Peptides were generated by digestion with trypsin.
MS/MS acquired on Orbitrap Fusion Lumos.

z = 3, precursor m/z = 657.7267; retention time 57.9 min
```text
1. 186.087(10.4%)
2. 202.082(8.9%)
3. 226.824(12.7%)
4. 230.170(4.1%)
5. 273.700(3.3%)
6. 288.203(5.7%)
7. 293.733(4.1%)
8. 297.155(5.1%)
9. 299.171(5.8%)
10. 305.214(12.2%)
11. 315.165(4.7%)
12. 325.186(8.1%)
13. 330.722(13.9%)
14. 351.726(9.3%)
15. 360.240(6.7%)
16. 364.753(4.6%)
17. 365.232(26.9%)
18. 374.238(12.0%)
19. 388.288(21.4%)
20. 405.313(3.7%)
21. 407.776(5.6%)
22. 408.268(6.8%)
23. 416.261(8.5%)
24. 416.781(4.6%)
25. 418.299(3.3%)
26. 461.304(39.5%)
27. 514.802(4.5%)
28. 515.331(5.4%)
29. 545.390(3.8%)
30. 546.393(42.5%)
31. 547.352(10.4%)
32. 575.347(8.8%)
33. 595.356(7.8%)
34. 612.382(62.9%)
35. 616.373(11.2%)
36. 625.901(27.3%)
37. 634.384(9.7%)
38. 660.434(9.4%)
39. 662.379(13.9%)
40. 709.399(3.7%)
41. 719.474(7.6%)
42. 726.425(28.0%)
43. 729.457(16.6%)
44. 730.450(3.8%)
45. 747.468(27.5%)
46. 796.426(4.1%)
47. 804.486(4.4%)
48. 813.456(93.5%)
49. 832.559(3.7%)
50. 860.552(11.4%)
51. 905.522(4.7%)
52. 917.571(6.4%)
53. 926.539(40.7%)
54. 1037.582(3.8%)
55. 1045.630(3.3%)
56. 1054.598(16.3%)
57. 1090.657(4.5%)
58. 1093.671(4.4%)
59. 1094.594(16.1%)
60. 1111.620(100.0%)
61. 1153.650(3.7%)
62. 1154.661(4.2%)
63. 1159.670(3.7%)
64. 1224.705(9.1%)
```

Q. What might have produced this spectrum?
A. {"IK[TMTpro]NSIGQLSNPVQIR": "99%"}

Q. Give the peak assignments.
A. 288.203: y2; 416.261: y3; 515.331: y4; 612.382: y5; 726.425: y6; 813.456: y7; 926.539: y8; 1054.598: y9; 1111.620: y10; 1224.705: y11; 546.393: b2; 273.700: b2²⁺; 660.434: b3; 330.722: b3²⁺; 747.468: b4; 374.238: b4²⁺; 860.552: b5; 917.571: b6; 1045.630: b7; 595.356: y5-NH3; 709.399: y6-NH3; 796.426: y7-NH3; 1037.582: y9-NH3; 1094.594: y10-NH3; 729.457: b4-H2O; 365.232: b4-H2O²⁺; 514.802: b7-NH3²⁺; 719.474: a4; 832.559: a5; 186.087: int GQ; 202.082: int NS; 297.155: int NSI-H2O; 299.171: int IGQ; 315.165: int NSI; 325.186: int PVQ; 547.352: int K[TMTpro]N; 616.373: int K[TMTpro]NS-H2O; 634.384: int K[TMTpro]NS; 305.214: intact tag

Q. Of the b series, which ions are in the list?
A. b2, b3, b4, b5, b6 and b7.